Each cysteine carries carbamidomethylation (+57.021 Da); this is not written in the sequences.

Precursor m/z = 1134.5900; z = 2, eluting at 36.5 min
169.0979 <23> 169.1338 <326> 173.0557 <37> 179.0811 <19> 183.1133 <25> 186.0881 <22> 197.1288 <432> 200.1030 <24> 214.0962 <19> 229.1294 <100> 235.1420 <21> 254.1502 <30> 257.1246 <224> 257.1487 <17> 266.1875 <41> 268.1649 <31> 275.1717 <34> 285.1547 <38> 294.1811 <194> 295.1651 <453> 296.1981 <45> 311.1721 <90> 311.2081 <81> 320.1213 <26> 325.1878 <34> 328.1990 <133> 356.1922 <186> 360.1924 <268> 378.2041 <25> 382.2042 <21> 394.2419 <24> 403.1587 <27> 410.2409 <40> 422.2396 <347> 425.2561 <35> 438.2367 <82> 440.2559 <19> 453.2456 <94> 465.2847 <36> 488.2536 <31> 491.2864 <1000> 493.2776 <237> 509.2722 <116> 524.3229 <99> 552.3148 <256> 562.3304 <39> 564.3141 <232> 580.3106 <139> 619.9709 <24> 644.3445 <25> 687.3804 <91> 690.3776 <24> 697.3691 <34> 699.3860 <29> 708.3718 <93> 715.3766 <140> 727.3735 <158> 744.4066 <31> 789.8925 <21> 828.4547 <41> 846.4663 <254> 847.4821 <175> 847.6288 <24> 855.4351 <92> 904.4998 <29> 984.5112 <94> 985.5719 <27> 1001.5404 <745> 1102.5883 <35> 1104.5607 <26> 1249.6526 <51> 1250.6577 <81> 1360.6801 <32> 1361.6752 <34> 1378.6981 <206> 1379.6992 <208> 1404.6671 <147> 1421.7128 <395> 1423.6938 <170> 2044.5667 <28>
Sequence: VLAHHFGKEFTPPVQAAYQK
Match probability: 0.90
Explained intensity: 22%; Bond coverage: 10 of 19; Species: Homo sapiens; Order taken from the database: V1-K8, P13-V14, Q19-K20
Peaks accounted for: 275.1717 = y2, 438.2367 = y3, 509.2722 = y4, 580.3106 = y5, 708.3718 = y6, 904.4998 = y8, 1001.5404 = y9, 1102.5883 = y10, 1249.6526 = y11, 1378.6981 = y12, 984.5112 = y9-NH3, 1360.6801 = y12-H2O, 1361.6752 = y12-NH3, 266.1875 = b3-H2O, 687.3804 = b6-H2O, 1379.6992 = y12 isotope

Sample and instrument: Sample species: Homo sapiens. Recorded for this sample: material: lung tissue; clinical group: adjacent non-tumor lung; method: label-free LC-MS/MS, Q Exactive, basic reversed-phase fractionation; fraction: bRPLC fraction 10. Tandem mass spectra were obtained by HCD.